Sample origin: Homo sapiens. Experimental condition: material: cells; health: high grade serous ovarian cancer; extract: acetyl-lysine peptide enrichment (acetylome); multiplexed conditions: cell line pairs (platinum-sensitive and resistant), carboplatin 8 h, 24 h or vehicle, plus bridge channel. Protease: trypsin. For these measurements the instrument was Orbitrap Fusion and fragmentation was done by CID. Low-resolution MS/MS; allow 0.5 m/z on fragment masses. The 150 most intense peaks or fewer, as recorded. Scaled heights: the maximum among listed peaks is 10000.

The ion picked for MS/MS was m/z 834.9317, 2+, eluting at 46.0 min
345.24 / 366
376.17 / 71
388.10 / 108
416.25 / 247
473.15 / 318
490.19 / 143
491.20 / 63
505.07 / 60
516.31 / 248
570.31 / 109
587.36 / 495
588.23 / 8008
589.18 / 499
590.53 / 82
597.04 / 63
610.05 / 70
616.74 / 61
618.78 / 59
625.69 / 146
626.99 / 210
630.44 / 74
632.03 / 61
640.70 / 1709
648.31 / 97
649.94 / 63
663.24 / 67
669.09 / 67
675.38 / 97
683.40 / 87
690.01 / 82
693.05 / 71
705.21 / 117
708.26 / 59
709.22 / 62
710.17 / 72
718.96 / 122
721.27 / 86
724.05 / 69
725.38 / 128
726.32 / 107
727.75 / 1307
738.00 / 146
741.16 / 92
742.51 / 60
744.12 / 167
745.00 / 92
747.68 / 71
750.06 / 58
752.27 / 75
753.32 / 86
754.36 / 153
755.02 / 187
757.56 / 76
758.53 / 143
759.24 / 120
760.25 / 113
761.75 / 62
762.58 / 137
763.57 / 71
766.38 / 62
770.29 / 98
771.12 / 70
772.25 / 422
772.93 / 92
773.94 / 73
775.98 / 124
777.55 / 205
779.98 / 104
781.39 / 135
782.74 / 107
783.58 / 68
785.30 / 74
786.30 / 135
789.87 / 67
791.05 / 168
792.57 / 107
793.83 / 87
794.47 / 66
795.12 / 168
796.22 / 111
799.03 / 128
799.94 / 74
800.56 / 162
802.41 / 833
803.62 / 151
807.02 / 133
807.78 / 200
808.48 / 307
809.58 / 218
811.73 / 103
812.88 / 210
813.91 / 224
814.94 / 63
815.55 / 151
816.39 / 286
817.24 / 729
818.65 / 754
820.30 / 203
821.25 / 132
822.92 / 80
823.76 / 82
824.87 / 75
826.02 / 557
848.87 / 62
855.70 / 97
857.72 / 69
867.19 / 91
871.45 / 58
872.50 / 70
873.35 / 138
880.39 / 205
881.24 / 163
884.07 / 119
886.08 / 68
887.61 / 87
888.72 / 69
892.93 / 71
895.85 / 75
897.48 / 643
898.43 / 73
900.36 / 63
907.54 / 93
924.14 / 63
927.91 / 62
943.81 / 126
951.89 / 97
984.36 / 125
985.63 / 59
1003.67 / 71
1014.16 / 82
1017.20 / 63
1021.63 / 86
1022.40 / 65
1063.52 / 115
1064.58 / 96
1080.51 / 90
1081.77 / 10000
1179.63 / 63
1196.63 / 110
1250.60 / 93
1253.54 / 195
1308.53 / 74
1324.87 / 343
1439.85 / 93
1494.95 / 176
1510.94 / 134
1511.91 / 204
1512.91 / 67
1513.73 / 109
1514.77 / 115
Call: (tmt)-DAGDPSPPNK(ac)MLR
Confidence: 99%
Lower-ranked matches: none in contention
Monoisotopic mass: 1667.8504 Da
Mass error: -0.9 ppm
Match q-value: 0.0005
Species: Homo sapiens
Observed mass: 1667.849 Da
Peaks accounted for: 1081.77: y9 | 588.23: b4 | 897.48: y7 | 826.02: precursor-18^2 | 772.25: b6 | 345.24: b1 | 1324.87: y12 | 473.15: b3 | 416.25: b2 | 880.39: y7-17 | 898.43: y7 M+1